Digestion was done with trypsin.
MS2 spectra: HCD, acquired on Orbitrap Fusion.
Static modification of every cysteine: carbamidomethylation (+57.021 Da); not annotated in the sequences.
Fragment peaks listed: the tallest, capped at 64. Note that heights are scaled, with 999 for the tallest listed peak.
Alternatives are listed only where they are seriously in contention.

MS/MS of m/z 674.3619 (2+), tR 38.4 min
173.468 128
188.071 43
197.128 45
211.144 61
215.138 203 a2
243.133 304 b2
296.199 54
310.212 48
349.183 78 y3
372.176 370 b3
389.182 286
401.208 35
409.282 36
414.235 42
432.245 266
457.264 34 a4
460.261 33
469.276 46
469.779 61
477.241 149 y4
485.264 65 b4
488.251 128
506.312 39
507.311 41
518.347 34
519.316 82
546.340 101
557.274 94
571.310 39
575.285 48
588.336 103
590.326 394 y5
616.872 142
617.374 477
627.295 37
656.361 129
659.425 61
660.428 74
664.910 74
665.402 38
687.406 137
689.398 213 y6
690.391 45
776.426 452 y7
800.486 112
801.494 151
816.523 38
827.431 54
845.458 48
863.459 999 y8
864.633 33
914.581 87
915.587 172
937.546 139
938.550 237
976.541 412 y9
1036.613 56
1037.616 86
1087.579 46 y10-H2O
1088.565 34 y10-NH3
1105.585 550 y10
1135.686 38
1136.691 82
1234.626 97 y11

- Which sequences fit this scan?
  IEELSSVIQSSR (99%)
Probably mixed in: IPVVHIVGVPSTK [z=2] - 211.144 b2, 310.212 b3, 409.282 b4, 432.245 y4, 546.340 b5, 588.336 y6, 659.425 b6, 687.406 y7, 800.486 y8, 914.581 b9, 937.546 y9, 1036.613 y10, 1135.686 y11